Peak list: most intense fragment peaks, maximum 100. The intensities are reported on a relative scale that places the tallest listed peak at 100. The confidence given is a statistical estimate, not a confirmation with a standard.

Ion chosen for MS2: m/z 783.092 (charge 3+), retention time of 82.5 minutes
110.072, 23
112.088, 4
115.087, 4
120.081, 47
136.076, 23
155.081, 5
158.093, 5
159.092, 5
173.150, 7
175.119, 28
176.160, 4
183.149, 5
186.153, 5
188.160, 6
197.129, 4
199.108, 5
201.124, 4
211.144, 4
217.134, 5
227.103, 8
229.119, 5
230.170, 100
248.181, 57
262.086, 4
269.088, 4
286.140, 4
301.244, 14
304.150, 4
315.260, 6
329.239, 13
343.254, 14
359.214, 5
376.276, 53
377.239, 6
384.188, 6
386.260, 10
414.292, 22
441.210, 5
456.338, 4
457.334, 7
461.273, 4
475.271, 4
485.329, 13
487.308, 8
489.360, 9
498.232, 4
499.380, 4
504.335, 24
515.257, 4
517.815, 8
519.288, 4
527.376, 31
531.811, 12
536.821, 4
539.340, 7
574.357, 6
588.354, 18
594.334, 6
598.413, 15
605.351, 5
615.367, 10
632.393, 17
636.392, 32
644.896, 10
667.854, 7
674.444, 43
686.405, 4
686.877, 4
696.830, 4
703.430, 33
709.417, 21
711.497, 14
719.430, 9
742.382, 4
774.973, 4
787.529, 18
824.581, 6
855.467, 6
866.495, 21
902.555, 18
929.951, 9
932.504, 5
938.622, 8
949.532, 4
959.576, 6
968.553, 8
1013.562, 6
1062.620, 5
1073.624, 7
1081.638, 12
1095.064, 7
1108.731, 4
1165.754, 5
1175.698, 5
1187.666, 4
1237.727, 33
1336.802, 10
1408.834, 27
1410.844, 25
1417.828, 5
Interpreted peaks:
  376.28 y1
  504.34 y2
  632.39 y3
  703.43 y4
  866.50 y5
  1013.56 y6
  343.25 b1
  414.29 b2
  527.38 b3
  674.44 b4
  787.53 b5
  902.56 b6
  959.58 b7
  1073.62 b8
  1187.67 b9
  487.31 y2-NH3
  615.37 y3-NH3
  686.41 y4-NH3
  315.26 a1
  499.38 a3
  286.14 IDG internal
  120.08 immonium F
  136.08 immonium Y
  230.17 tag ion
ID: (tmt)-LAIFIDGNNM(ox)FYAQQK(tmt)
How sure: 0.99
Other candidates: none
Modifications: a TMT 6/10/11-plex tag on the N-terminus, oxidation on M10 and a TMT 6/10/11-plex tag on K16
Elemental formula: C102[13C]8H169N23[15N]2O29S
Bond coverage: 15 of 15
Protein: Low amplitude and bright protein LabA (labA, Q31LZ8)
Organism: Synechococcus elongatus
Likely also present: (tmt)-VGVLLLNLGGPER (2+), giving y1 175.12, b2 386.26, b3 485.33, y5 515.26, b4 598.41, b5 711.50, y7 742.38, b6 824.58, y8 855.47, b7 938.62, y9 968.55, y10 1081.64, b9 1108.73, b10 1165.75, y12 1237.73

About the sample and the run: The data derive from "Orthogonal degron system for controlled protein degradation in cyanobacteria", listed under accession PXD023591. Source organism: Synechococcus elongatus PCC 7942 = FACHB-805. The study installs and optimizes an orthogonal degron system for inducible, controlled protein degradation in the cyanobacterium Synechococcus elongatus PCC 7942. Proteome-wide effects were assessed by TMT-labelled quantitative proteomics comparing uninduced cultures with cultures induced for 2 h and 4 h, three replicates each, all multiplexed in one run. The sample: strain: PCC 7942; method: TMT labelling, nanoLC-MS/MS Q Exactive HF-X, HCD DDA; mixed conditions: uninduced, 2 h induced, 4 h induced degron system (3 replicates each). Proteolysis was carried out with trypsin.